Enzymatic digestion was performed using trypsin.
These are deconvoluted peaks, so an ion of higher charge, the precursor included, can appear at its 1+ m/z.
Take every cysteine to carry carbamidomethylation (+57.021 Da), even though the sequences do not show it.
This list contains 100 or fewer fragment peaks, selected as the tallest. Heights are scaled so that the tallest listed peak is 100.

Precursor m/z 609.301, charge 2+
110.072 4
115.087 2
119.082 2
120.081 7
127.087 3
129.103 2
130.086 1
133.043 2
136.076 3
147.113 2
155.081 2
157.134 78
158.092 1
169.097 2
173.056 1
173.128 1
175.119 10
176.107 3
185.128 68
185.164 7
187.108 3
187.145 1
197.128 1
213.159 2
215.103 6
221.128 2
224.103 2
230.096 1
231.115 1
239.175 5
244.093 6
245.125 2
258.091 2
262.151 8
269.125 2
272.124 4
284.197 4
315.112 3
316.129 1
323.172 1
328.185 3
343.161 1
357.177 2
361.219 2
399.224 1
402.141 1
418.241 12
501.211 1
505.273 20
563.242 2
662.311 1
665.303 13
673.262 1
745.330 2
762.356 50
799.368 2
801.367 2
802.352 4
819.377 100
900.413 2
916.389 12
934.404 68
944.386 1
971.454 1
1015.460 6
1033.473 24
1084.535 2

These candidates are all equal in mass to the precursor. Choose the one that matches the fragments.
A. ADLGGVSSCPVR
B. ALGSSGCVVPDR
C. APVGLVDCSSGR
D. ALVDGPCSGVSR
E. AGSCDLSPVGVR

D (ALVDGPCSGVSR). The b and y ions that match come to 2 for A, 3 for B, 2 for C, 13 for D and 1 for E.

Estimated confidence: 0.99
Peak assignments:
ion	m/z
y1+	175.119
y2+	262.151
y3+	361.219
y4+	418.241
y5+	505.273
y6+	665.303
y7+	762.356
y8+	819.377
y9+	934.404
y10+	1033.473
b2+	185.128
b3+	284.197
b4+	399.224
y1-NH3+	158.092
y2-NH3+	245.125
y7-NH3+	745.330
y8-H2O+	801.367
y8-NH3+	802.352
y9-H2O+	916.389
y10-H2O+	1015.460
a2+	157.134
int(GP-CO)	127.087
int(GP)	155.081
int(VS-H2O)	169.097
int(DG)	173.056
int(LV-CO)	185.164
int(VS)	187.108
int(LV)	213.159
int(VD)	215.103
int(PC-CO)	230.096
int(PC)	258.091
int(VDG)	272.124
int(GPC)	315.112
int(LVD)	328.185
int(GPCS)	402.141
int(PCSGV)	501.211
Imm-C(cam)	133.043